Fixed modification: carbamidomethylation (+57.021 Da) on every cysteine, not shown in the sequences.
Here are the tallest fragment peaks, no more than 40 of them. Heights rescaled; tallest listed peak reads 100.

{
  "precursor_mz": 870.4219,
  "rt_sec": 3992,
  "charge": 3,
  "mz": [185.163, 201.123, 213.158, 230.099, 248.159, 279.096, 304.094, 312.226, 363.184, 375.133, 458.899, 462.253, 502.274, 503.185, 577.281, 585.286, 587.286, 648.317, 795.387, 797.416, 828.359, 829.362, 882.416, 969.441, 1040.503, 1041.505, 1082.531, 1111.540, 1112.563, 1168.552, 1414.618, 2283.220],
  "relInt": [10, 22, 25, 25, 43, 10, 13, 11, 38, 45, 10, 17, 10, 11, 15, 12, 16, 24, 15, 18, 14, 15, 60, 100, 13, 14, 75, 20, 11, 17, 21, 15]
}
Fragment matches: 248.16 = y2 | 363.18 = y3 | 462.25 = y4 | 577.28 = y5 | 648.32 = y6 | 795.39 = y7 | 882.42 = y8 | 969.44 = y9 | 1082.53 = y10 | 213.16 = b2 | 312.23 = b3 | 587.29 = b5 | 797.42 = b7 | 1040.50 = b9 | 1111.54 = b10 | 1168.55 = b11 | 1414.62 = b13 | 185.16 = a2 | 201.12 = LS internal | 304.09 = GMD internal | 375.13 = VCD internal | 1041.51 = b9 isotope
Top candidate: VLVCDPIDQAGMDILSSFADVDTK
P(correct): 0.99
Formula: C112H181N27O40S2
Cleavages seen: 17 of 23
Neutral mass: 2608.244 Da

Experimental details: The biological source of the sample is Toxoplasma gondii GT1. RON4 immunoprecipitate run into SDS-PAGE gel, in-gel trypsin digestion, nanoLC (Easy nLC 1000, C18) on Q Exactive Plus Orbitrap. Digestion of the proteins employed trypsin. The instrument used was Q Exactive Plus.